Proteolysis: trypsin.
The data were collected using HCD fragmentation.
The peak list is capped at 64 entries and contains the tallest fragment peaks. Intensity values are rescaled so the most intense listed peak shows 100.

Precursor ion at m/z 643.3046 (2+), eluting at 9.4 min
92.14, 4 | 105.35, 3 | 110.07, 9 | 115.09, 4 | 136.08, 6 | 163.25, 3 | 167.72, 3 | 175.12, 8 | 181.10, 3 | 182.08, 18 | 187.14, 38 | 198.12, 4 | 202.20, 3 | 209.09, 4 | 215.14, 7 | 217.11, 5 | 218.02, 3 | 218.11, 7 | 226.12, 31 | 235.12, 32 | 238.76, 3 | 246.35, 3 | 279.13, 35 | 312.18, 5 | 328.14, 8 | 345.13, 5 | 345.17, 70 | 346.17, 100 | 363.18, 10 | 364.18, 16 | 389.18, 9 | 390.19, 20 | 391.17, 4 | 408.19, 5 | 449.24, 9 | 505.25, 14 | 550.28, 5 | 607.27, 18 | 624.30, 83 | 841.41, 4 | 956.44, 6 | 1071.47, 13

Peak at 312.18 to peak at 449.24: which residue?
The observed gap, 137.06, agrees with the residue mass of histidine (H), 137.06.

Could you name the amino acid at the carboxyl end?
It is arginine (R).

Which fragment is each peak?
Imm-H	110.07
Imm-Y	136.08
y1	175.12
a2	187.14
b2	215.14
y2	312.18
y3	449.24
y4	550.28
y6	841.41
y7	956.44
y8	1071.47

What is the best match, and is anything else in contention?
TIDDYQTHHR [strong, 90%]

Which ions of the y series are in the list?
y1, y2, y3, y4, y6, y7 and y8.

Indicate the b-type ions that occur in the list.
b2.

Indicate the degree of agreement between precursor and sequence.
The computed m/z is 643.2996; the error is therefore +7.7 ppm.